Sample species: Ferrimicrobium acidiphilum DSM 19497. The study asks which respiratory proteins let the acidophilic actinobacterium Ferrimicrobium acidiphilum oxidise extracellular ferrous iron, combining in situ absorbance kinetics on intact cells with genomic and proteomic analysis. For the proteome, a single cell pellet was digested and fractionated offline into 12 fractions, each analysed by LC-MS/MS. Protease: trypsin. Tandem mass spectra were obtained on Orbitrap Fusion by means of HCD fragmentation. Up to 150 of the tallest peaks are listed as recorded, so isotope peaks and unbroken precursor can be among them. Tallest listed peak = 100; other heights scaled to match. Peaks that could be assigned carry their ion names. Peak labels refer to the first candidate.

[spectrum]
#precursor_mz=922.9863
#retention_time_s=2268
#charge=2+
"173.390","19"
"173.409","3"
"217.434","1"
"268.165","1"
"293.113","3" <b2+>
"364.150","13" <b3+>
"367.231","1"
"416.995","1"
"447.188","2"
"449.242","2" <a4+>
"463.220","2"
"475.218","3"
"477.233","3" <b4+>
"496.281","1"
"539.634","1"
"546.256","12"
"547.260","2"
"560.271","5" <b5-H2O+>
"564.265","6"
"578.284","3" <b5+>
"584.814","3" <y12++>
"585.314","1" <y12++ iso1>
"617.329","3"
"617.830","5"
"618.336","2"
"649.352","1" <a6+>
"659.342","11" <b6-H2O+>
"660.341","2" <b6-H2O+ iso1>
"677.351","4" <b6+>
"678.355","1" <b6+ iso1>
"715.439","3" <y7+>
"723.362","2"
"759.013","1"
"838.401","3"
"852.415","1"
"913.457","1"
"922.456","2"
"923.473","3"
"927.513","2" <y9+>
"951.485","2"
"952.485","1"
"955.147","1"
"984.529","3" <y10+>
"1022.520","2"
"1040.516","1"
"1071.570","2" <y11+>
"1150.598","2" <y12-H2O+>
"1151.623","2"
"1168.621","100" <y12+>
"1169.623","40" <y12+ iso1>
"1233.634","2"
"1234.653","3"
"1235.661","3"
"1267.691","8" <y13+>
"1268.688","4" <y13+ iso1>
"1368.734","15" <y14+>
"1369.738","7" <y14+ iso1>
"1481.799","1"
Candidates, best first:
- YEAITVPSGPDGLVDLAK, 99%
Mods: none; Elemental formula: C83H133N19O28; Monoisotopic mass: 1843.9567 Da; Observed mass: 1843.958 Da; Residues whose order the peaks leave open: Y1-E2, P10-D11, G12-K18